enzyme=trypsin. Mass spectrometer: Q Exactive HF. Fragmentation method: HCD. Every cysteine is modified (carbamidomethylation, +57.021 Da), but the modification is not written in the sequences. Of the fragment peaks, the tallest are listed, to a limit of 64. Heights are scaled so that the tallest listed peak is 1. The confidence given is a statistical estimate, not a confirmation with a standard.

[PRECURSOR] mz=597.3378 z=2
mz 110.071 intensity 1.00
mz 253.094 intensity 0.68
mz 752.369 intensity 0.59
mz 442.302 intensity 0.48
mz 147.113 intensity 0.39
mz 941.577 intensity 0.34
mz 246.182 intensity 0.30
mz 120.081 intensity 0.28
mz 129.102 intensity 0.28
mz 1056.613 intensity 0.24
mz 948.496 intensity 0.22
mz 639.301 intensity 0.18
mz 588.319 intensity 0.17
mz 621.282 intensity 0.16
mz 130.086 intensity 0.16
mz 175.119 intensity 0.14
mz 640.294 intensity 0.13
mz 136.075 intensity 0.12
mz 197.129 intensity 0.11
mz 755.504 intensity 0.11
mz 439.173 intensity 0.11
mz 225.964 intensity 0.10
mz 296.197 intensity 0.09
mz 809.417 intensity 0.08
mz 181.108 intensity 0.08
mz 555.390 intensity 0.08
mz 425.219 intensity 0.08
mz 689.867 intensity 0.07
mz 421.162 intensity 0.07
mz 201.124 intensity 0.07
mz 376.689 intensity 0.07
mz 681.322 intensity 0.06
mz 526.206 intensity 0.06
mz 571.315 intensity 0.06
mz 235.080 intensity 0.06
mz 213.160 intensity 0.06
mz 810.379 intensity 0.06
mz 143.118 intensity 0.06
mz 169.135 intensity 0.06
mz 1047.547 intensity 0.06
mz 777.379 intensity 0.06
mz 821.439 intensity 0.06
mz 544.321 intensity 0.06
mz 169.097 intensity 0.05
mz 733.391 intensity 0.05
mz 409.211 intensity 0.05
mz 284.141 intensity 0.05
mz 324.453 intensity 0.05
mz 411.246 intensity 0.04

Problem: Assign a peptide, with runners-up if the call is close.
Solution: HDWSILPVVK
Match probability: 0.99
Also possible: none found

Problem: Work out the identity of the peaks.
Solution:
ion	m/z
y1	147.113
y2	246.182
y4	442.302
y5	555.390
y7	755.504
y8	941.577
y9	1056.613
b2	253.094
b3	439.173
b4	526.206
b5	639.301
b6	752.369
b6++	376.689
b7++	425.219
b8	948.496
b9	1047.547
y1-H2O	129.102
y1-NH3	130.086
b2-H2O	235.080
b3-H2O	421.162
b5-H2O	621.282
internal PV-CO	169.135
internal PV	197.129
internal SI	201.124
internal PVV	296.197
immonium H	110.071

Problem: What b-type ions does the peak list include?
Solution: b2, b3, b4, b5, b6, b7, b8 and b9.

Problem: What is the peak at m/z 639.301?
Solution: You are looking at b5 at m/z 639.301, which corresponds to the first 5 residues (HDWSI), charge 1+.

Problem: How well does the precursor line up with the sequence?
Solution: The error is +0.5 ppm relative to the theoretical m/z of 597.3375.

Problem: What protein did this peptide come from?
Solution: Multifunctional protein CAD (SMAX5B_000177, A0A2U9D0S4), residues 899 to 908; it is shared, with other genes numbering 2.